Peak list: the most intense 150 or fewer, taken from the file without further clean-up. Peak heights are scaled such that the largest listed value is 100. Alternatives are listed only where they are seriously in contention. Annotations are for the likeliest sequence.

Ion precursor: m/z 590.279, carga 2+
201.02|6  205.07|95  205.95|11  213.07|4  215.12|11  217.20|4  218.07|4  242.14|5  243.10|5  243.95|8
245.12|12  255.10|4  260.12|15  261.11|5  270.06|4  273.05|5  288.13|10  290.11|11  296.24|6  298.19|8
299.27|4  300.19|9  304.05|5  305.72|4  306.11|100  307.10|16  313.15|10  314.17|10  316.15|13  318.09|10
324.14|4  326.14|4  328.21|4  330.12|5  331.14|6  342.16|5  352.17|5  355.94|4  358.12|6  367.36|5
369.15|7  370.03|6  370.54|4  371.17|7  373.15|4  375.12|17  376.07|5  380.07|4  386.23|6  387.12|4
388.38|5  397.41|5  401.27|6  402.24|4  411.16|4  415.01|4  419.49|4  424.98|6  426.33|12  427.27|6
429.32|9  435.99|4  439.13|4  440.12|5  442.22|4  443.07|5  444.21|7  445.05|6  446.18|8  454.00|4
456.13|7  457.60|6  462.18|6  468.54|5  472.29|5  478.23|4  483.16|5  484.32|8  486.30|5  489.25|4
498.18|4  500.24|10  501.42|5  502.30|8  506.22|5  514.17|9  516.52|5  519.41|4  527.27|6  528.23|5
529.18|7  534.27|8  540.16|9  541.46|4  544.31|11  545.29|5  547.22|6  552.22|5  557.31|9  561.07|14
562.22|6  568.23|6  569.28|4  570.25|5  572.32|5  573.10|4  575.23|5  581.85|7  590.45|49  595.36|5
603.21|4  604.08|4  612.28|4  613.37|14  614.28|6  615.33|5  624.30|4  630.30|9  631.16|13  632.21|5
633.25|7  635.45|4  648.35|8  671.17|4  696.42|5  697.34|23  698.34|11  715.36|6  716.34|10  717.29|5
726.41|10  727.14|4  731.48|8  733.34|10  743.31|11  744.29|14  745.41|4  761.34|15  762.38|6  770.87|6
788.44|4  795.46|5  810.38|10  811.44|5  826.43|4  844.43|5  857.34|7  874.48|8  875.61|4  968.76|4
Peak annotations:
y_2+ 306.11
y_1+ 205.07
b_6+ 761.34
b_4+ 561.07
b_6-NH3+ 744.29
b_5-NH3+ 631.16
b_6-H2O+ 743.31
a_2+ 290.11
y_2-H2O+ 288.13
a_6+ 733.34
b_2+ 318.09
y_6-H2O+ 716.34
b_5-H2O+ 630.30
b_7+ 874.48
b_3+ 446.18
b_7-NH3+ 857.34
b_6+ 13C 762.38
b_4+ 13C 562.22
y_6-H2O+ 13C 717.29
y_7-H2O+ 844.43
b_5-NH3+ 13C 632.21
b_6-NH3+ 13C 745.41
b_7+ 13C 875.61
Best match: WMQDSLITW
Assignment confidence: very high, 99%
Alternatives: nothing close
Calculated monoisotopic mass: 1178.5430 Da; Share of listed intensity explained: 31%; Precursor neutral mass: 1178.543 Da; Peptide ends: one end was not made by the enzyme

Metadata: organism=Arabidopsis thaliana. The study asks how light and the E3 ligase COP1 control intron retention and nuclear detainment of intron-retained transcripts through the spliceosome during Arabidopsis seedling photomorphogenesis. For this proteomics part, tagged dominant cop1-6 suppressor proteins (DCS1–DCS6) were immunoprecipitated from overexpression lines, and co-purified proteins were identified to define the DCS interactomes and their links to the spliceosome. Experimental condition: genotype: DCS6 overexpression (YFP tag); treatment: immunoprecipitation bait DCS6 (YFP tag). The peptides come from proteins digested with trypsin. How were the spectra acquired? On Orbitrap Fusion, using HCD. Fragment masses are of low resolution, good to about 0.5 m/z.